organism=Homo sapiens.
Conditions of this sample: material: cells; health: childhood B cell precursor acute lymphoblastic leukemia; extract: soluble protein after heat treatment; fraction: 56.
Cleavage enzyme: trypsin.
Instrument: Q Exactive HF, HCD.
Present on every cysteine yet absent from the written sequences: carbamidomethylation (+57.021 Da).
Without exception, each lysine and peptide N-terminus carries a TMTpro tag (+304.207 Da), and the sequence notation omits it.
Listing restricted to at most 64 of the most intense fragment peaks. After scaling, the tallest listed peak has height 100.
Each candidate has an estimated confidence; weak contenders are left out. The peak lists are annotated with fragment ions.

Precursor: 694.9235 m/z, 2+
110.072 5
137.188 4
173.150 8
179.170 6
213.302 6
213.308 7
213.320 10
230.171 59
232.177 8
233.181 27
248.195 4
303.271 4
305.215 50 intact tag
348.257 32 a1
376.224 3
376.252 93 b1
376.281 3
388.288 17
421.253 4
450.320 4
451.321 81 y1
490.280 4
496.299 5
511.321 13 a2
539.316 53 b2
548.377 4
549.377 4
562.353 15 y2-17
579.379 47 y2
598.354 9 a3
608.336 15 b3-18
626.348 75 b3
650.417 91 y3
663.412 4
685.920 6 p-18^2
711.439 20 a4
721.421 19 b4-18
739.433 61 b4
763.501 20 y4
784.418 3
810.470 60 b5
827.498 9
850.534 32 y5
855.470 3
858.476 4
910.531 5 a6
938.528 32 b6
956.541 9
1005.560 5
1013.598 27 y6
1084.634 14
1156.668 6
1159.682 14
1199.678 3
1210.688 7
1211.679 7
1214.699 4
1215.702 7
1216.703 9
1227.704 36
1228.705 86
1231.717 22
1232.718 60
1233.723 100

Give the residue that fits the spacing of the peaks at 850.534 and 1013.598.
Observed 163.064, residue mass 163.063, matched to tyrosine (Y).

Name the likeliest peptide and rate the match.
AYSIAQK
Assignment confidence: near certain

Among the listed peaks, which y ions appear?
y1, y2, y3, y4, y5 and y6.